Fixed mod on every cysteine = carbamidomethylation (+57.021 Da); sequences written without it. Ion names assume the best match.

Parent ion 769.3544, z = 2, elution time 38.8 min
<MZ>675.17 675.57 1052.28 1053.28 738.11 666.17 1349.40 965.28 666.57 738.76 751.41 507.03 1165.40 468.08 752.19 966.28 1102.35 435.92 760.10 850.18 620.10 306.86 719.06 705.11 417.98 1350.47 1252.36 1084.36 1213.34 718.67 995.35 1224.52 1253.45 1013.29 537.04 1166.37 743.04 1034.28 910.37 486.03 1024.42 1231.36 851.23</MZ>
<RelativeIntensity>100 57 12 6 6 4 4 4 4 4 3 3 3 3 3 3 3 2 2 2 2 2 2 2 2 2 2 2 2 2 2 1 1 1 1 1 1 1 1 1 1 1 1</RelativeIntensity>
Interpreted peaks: 435.92 is y3 +ECK, 507.03 is y4 +A, 620.10 is y5 +L, 850.18 is y7 +TE, 965.28 is y8 +D, 1052.28 is y9 +S, 1165.40 is y10 +I, 1349.40 is y12 +PS, 675.17 is y12^2, 1102.35 is b11, 1231.36 is b12 +E, 666.17 is y12-18^2, 468.08 is b5-18, 1013.29 is b10-18, 1084.36 is b11-18, 1213.34 is b12-18, 760.10 is p-18^2, 851.23 is y7 isotope, 966.28 is y8 isotope, 1053.28 is y9 isotope, 1166.37 is y10 isotope, 1350.47 is y12 isotope
Putative peptide: TSPSISDTELAECK
Confidence: very strong, 99%
Other possibilities: -
Modifications: only the fixed ones | Chemical formula: C62H104N16O27S | Calculated monoisotopic mass: 1536.6978 Da | Precursor mass error: -2.3 ppm | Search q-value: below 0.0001 | Protein match: DUF465 domain-containing protein (B5P46_16295, A0A1B1CBH8) | Neutral mass: 1536.694 Da | Stretches of unproven order: T1-S2, P3-S4, T8-E9, C13-K14

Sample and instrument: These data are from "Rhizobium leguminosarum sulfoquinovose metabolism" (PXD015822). The sample comes from Rhizobium cf. leguminosarum. Sample details: material: whole cell lysate; treatment: sulfoquinovose. The protein sample was treated with trypsin for digestion. Instrument and fragmentation method: LTQ Orbitrap Elite, CID. Fragment m/z values are accurate only to about 0.5.